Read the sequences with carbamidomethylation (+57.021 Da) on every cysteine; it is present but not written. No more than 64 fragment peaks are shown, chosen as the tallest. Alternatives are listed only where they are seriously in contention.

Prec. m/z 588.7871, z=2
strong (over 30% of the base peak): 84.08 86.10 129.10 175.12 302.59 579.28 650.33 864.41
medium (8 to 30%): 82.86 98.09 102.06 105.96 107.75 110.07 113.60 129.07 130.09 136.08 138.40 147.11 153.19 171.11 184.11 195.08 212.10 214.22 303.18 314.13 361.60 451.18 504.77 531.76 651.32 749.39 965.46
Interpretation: NPTDVAFEQR (99%)
PTMs: none
Calculated mass: 1175.5571 Da
Precursor mass error: +2.2 ppm
Matched intensity: 39%
Protein match: SH3 domain-containing protein (ASPBRDRAFT_125583, A0A1L9UJS9)
Position in protein: 1027-1036
Taxon: Aspergillus brasiliensis
Precursor neutral mass: 1175.560 Da
Residues whose order the peaks leave open: F7-E8
Peak assignments: 650.33 = y5, 864.41 = y7, 579.28 = y4, 175.12 = y1, 965.46 = y8, 749.39 = y6, 303.18 = y2, 184.11 = a2, 212.10 = b2, 314.13 = int PTD, 195.08 = b2-NH3, 531.76 = y9++, 102.06 = imm. E

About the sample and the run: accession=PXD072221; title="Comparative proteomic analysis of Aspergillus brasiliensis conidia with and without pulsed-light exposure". The origin of the sample is Aspergillus brasiliensis CBS 101740. The sample: strain: CBS 101740; material: conidia; treatment: untreated control; dose: 0 J/cm2. Digested with trypsin. MS/MS acquired on Q Exactive HF.